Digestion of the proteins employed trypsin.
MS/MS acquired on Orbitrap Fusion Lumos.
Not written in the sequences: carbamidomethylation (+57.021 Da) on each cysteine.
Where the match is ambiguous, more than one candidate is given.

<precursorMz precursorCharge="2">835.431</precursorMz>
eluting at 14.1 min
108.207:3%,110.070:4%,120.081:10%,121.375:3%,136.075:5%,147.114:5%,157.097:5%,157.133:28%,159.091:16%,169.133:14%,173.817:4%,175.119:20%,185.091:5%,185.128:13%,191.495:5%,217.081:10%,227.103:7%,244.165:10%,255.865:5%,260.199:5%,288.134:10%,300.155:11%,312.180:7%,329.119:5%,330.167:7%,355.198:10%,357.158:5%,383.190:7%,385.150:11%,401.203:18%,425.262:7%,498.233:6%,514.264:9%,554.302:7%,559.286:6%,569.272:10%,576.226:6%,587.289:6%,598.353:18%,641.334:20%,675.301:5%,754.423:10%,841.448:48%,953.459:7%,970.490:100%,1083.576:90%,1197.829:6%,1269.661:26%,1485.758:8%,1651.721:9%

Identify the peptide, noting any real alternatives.
AIDTWIESISELHR
P(correct): 0.99
Not ruled out: none

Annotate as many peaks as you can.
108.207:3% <?>,110.070:4% <imm(H)>,120.081:10% <?>,121.375:3% <?>,136.075:5% <?>,147.114:5% <?>,157.097:5% <?>,157.133:28% <a2>,159.091:16% <imm(W)>,169.133:14% <?>,173.817:4% <?>,175.119:20% <y1>,185.091:5% <?>,185.128:13% <b2>,191.495:5% <?>,217.081:10% <int DT>,227.103:7% <?>,244.165:10% <?>,255.865:5% <?>,260.199:5% <?>,288.134:10% <int TW>,300.155:11% <b3>,312.180:7% <y2>,329.119:5% <?>,330.167:7% <int IDT>,355.198:10% <?>,357.158:5% <?>,383.190:7% <b4-18>,385.150:11% <?>,401.203:18% <b4>,425.262:7% <y3>,498.233:6% <?>,514.264:9% <?>,554.302:7% <y4>,559.286:6% <a5>,569.272:10% <b5-18>,576.226:6% <?>,587.289:6% <b5>,598.353:18% <?>,641.334:20% <y5>,675.301:5% <?>,754.423:10% <y6>,841.448:48% <y7>,953.459:7% <y8-17>,970.490:100% <y8>,1083.576:90% <y9>,1197.829:6% <?>,1269.661:26% <y10>,1485.758:8% <y12>,1651.721:9% <?>

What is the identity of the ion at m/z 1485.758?
The peak at m/z 1485.758 comes from y12, that is, the last 12 residues (DTWIESISELHR), charge 1+.

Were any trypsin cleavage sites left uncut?
There are none.